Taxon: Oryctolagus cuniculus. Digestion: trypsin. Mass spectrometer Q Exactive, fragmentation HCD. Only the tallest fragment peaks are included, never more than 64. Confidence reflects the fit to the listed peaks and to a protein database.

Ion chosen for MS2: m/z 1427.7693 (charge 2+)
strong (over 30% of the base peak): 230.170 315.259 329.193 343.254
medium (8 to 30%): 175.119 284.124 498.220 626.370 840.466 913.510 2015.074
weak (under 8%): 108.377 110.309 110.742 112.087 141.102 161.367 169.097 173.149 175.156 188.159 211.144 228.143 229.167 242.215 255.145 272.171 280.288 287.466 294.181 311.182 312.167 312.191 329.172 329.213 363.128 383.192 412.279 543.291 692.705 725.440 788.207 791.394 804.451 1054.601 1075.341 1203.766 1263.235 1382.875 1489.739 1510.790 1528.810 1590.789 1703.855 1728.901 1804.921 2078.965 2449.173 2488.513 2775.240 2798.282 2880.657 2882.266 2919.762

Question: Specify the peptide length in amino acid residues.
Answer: Length: 26 residues.

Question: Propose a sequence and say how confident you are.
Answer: [TMT6plex]-IPADVDPLTITSSLSSDGVLTVN[Deamidated]GPR (prob. 0.99)

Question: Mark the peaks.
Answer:
mz,ion
112.087,imm. R-NH3
141.102,int. PA-CO
169.097,int. PA
175.119,y1
211.144,int. PL
230.170,intact tag
255.145,y2-NH3
272.171,y2
284.124,int. PAD
294.181,int. PLT-H2O
311.182,y3-H2O
312.167,y3-NH3
312.191,int. PLT
315.259,a1
329.193,y3
343.254,b1
383.192,int. PADV
498.220,int. PADVD
543.291,y5
626.370,b4
725.440,b5
840.466,b6
913.510,y9
1489.739,y15
1590.789,y16
1804.921,y18
2015.074,y20

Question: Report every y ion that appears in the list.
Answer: y1, y2, y3, y5, y9, y15, y16, y18 and y20.